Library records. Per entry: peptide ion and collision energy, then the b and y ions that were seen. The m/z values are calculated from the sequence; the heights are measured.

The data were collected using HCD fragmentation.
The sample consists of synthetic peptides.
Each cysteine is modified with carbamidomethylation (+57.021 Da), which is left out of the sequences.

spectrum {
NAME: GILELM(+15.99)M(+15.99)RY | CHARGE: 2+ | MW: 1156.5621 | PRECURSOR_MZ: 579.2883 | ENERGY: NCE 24
|m/z|INTENSITY|Ion|
|:-:|:-:|:-:|
|171.113|19|b2|
|182.081|4|y1|
|284.197|23|b3|
|316.630|1|y4²⁺|
|338.182|4|y2|
|373.172|4|y5²⁺|
|413.239|17|b4|
|437.694|6|y6²⁺|
|485.218|12|y3|
|488.751|11|b8²⁺|
|494.236|100|y7²⁺|
|526.324|6|b5|
|550.778|2|y8²⁺|
|632.253|29|y4|
|673.359|3|b6|
|745.337|42|y5|
|820.394|1|b7|
|874.380|54|y6|
|976.495|2|b8|
|987.464|31|y7|
}

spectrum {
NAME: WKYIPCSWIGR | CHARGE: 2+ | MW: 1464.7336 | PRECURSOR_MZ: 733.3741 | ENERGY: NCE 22
|m/z|INTENSITY|Ion|
|:-:|:-:|:-:|
|315.182|26|b2|
|478.245|17|b3|
|591.329|48|b4|
|640.334|10|y10²⁺|
|875.419|100|y7|
|988.503|19|y8|
|1151.567|56|y9|
}

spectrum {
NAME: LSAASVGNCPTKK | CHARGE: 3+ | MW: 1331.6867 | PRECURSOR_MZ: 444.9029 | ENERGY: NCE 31
|m/z|INTENSITY|Ion|
|:-:|:-:|:-:|
|147.113|21|y1|
|201.123|28|b2|
|272.160|3|b3|
|275.208|5|y2|
|376.255|2|y3|
|402.705|14|y7²⁺|
|452.239|26|y8²⁺|
|473.308|25|y4|
|495.755|55|y9²⁺|
|531.274|53|y10²⁺|
|566.793|49|y11²⁺|
|610.309|70|y12²⁺|
|633.339|11|y5|
|747.382|14|y6|
|804.403|100|y7|
|903.472|25|y8|
|990.504|29|y9|
|1061.541|11|y10|
}

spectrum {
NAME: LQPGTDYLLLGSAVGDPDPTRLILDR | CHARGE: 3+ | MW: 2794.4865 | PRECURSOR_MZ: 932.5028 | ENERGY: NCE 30
|m/z|INTENSITY|Ion|
|:-:|:-:|:-:|
|175.119|23|y1|
|242.150|47|b2|
|290.146|1|y2|
|403.230|1|y3|
|492.303|42|y8²⁺|
|516.314|1|y4|
|598.343|100|y10²⁺|
|629.398|1|y5|
|655.857|1|y11²⁺|
|684.367|4|y12²⁺|
|733.902|3|y13²⁺|
|769.420|5|y14²⁺|
|812.936|9|y15²⁺|
|841.447|49|y16²⁺|
|897.989|28|y17²⁺|
|954.531|28|y18²⁺|
|983.600|21|y8|
|1001.530|1|b9|
|1011.073|16|y19²⁺|
|1092.605|17|y20²⁺|
|1150.118|5|y21²⁺|
|1195.679|33|y10|
|1200.642|4|y22²⁺|
|1229.153|9|y23²⁺|
|1277.679|83|y24²⁺|
}